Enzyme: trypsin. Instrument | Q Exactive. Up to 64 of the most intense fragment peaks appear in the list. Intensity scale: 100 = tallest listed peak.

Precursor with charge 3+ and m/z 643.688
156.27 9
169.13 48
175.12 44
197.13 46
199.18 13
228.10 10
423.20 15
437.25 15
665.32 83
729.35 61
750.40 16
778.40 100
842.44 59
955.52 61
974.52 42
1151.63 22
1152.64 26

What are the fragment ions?
y1 +R 175.12, y3 +VY 437.25, y5 +YE 729.35, y6 +L 842.44, y7 +I 955.52, y9 +PV 1151.63, b4 423.20, b6 +LE 665.32, b7 +I 778.40, b9 +PV 974.52, internal-PV-28 169.13, internal-PV 197.13, y9+i 1152.64

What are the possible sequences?
HLGDLEIPVILYEVYR
Match probability: 0.99